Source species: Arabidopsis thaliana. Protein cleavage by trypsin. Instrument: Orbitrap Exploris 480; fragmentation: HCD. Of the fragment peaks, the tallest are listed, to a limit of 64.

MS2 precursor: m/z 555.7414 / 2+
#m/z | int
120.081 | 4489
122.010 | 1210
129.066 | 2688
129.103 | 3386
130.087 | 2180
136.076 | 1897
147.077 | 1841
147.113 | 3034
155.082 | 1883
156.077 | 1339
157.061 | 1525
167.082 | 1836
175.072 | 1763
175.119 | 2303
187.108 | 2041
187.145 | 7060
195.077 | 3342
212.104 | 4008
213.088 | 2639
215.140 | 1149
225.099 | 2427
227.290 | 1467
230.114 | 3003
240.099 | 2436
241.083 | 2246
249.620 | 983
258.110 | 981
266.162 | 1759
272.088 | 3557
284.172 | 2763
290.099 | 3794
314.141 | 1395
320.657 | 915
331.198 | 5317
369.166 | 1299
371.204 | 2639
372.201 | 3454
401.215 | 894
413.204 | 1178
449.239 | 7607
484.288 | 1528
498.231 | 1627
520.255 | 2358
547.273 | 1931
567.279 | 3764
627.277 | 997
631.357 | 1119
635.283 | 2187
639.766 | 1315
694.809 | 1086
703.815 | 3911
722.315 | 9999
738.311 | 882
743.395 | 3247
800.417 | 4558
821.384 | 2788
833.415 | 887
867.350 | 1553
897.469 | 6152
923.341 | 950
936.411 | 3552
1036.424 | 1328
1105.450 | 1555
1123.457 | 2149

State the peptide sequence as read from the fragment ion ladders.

The precursor appears at m/z 555.7414 with charge 2+; its neutral mass is 1109.468 Da.

The y series goes from the C-terminus, and its starting value is water plus a proton (19.018):
y1 175.119: +156.101 = R
y ion 520.255: +345.136 = an unassigned stretch
y ion 635.283: +115.028 = D
y ion 722.315: +87.032 = S
y ion 821.384: +99.069 = V
y ion 936.411: +115.027 = D
Mass difference, last y ion to MH+: 174.06 = maybe S + S

Reading the b ions from the N-terminus, with a proton (1.007) as the start:
b2 175.072: +174.065 = maybe S + S
b3 290.099: +115.027 = D

That gives <gap 174.065>DVSD<gap 345.136>R; these steps do not settle the rest.

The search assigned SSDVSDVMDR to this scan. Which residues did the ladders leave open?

SS accounts for the 174.065 gap (calc. 174.064).
VMD accounts for the 345.136 gap (calc. 345.136).
Its calculated mass is 1109.466 Da, and the precursor gives 1109.468.

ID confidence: 99%
Assignments: 722.315 -> y6; 290.099 -> b3; 272.088 -> b3-H2O; 936.411 -> y8; 821.384 -> y7; 520.255 -> y4; 175.119 -> y1; 635.283 -> y5; 147.077 -> a2; 175.072 -> b2; 157.061 -> b2-H2O